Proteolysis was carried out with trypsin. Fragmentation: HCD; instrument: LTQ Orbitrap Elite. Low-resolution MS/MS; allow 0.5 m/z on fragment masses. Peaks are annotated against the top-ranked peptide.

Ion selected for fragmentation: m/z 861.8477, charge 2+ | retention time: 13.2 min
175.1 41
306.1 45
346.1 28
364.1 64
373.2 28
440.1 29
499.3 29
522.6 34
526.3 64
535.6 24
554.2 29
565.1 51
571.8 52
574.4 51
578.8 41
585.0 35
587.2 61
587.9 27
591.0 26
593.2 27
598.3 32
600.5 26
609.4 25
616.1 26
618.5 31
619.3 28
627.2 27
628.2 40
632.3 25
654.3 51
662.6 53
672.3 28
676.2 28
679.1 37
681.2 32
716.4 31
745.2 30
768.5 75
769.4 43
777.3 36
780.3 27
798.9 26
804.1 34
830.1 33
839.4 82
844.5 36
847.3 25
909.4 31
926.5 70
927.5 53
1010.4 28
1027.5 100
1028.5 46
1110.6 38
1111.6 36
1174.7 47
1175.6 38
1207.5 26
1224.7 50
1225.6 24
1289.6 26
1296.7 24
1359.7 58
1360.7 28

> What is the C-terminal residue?
R, that is, arginine.

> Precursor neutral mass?
Evaluating 2 × (m/z − 1.00728) gives 1721.681 Da.

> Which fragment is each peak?
y1 +R = 175.1 | y2 +M = 306.1 | y4 +GY = 526.3 | y5 +Q = 654.3 | y6 +N = 768.5 | y7 +A = 839.4 | y8 +S = 926.5 | y9 +T = 1027.5 | y10 +M[+15.9949] = 1174.7 | y10²⁺ = 587.9 | y12 +AN = 1359.7 | b3 +SEM[+15.9949] = 364.1 | y9-NH3 = 1010.4 | b3-H2O = 346.1 | b6-NH3 = 679.1 | b7-NH3 = 780.3 | y6 isotope = 769.4 | y8 isotope = 927.5 | y9 isotope = 1028.5 | y10 isotope = 1175.6 | y12 isotope = 1360.7

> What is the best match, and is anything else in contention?
SEM[+15.9949]ANM[+15.9949]TSANQGYMR (prob. 99%)

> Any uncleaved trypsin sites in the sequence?
Missed cleavages: none.

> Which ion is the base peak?
m/z 1027.5 = y9; the last 9 residues (TSANQGYMR), charge 1+.

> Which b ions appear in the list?
b3.